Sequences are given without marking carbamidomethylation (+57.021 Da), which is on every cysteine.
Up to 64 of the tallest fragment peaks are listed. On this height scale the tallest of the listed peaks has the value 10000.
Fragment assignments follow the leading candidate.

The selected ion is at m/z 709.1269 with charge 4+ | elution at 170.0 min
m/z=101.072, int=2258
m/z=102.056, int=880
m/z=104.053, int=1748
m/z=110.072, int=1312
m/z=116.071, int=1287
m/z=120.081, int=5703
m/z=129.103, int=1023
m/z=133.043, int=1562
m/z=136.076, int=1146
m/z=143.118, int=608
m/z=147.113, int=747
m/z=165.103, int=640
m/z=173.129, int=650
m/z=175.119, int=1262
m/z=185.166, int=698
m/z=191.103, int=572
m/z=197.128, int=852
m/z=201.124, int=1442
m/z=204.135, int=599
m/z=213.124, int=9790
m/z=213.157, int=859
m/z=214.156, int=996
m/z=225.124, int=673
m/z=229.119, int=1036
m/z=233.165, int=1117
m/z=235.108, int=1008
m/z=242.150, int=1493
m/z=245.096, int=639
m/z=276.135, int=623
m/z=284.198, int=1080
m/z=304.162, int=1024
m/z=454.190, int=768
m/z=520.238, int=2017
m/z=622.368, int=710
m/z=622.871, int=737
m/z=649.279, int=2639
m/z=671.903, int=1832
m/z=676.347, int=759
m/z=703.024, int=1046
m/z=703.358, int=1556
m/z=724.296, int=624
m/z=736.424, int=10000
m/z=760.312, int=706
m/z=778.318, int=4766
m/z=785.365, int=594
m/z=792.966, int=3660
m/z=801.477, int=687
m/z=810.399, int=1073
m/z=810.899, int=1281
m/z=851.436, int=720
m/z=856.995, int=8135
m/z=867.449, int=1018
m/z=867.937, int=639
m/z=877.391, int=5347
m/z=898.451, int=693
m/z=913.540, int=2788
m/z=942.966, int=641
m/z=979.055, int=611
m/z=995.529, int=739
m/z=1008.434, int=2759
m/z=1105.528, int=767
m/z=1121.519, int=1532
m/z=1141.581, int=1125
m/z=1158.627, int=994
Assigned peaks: 175.119 y1 +R, 304.162 y2 +E, 520.238 y4 +SE, 649.279 y5 +E, 778.318 y6 +E, 877.391 y7 +V, 1008.434 y8 +M, 1121.519 y9 +L, 242.150 b2 +LQ, 622.368 b11^2, 671.903 b12^2 +V, 736.424 b13^2 +E, 792.966 b14^2 +I, 856.995 b15^2 +Q, 913.540 b16^2 +L, 979.055 b17^2 +M, 760.312 y6-H2O, 225.124 b2-NH3, 214.156 a2, 173.129 int. VT-CO, 197.128 int. PV, 201.124 int. VT, 229.119 int. VE, 101.072 imm(Q), 102.056 imm(E), 104.053 imm(M), 110.072 imm(H), 622.871 b11^2 13C
Peptide call: LQLLNHRPVTAVEIQLMVEESEER, confident, 99%
Mods: none
Formula: C122H205N35O40S
Mass error: -0.7 ppm
Matched intensity: 58%
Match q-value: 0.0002
Order not shown by the fragments: L1-Q2, L3-A11, S21-E22

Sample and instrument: The sample: organism: Gallus gallus; fraction: high-pH fraction 7. Proteolysis was carried out with trypsin. The measurements used Q Exactive as the mass spectrometer and HCD for fragmentation.